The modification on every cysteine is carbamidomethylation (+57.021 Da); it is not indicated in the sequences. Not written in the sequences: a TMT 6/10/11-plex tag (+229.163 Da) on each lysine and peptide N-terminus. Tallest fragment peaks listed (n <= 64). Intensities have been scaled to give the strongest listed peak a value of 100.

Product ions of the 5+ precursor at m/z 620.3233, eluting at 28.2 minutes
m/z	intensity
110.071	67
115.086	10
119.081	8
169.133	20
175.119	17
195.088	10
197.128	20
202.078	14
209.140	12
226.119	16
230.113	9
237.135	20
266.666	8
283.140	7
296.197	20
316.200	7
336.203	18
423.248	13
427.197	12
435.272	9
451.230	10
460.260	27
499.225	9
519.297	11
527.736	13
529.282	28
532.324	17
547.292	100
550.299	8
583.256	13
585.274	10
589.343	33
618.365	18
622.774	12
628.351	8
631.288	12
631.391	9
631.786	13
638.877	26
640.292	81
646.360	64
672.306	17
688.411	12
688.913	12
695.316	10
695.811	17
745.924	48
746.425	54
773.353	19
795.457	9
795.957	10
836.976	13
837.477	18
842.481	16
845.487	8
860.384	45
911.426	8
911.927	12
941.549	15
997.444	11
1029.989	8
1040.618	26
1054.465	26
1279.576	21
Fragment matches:
110.071 imm H
169.133 VP-CO internal
175.119 y(1)
195.088 GH internal
197.128 VP internal
209.140 VH-CO internal
226.119 QP internal
230.113 TQ internal
237.135 VH internal
283.140 PQG internal
296.197 VPV internal
336.203 VVH internal
427.197 y(12)+++
435.272 VVVH internal
451.230 HVVD internal
460.260 b(2)
499.225 y(9)++
519.297 a(3)
527.736 y(10)++
529.282 b(3)-H2O
532.324 PVVVH internal
547.292 b(3)
583.256 y(11)-NH3++
585.274 y(5)
589.343 b(9)++
618.365 a(4)
628.351 b(4)-H2O
631.288 y(12)-H2O++
631.391 PVVVHV internal
631.786 y(12)-H2O++ isotope
638.877 b(10)++
640.292 y(12)++
646.360 b(4)
672.306 y(6)
688.411 b(11)++
688.913 b(11)++ isotope
695.316 y(13)-H2O++
695.811 y(13)-NH3++
745.924 b(12)++
746.425 b(12)++ isotope
773.353 y(7)
795.457 b(13)++
795.957 b(13)++ isotope
836.976 b(14)-H2O++
837.477 b(14)-H2O++ isotope
842.481 b(6)
860.384 y(8)
911.426 y(17)++
911.927 y(17)++ isotope
941.549 b(7)
997.444 y(9)
1040.618 b(8)
1054.465 y(10)
1279.576 y(12)
Peptide matches:
#1 TESVPVVVHVVDVTQPQGHSTSGSHER, very high
PTMs: only the fixed ones | Chemical formula: C129[13C]4H214N39[15N]O45 | Theoretical neutral mass: 3096.5791 Da | Bond coverage: 19 of 26 | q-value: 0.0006 | Observed mass: 3096.580 Da | Stretches of unproven order: T1-E2, P5-V6, T14-Q15, P16-Q17, G23-E26

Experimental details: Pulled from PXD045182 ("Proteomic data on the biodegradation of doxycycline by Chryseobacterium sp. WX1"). Derived from Chryseobacterium sp. P567. Experimental condition: strain: WX1; material: cells; time: 24 h; medium: doxycycline degradation medium. Digested with trypsin. For these measurements the instrument was Orbitrap Exploris 480 and fragmentation was done by HCD.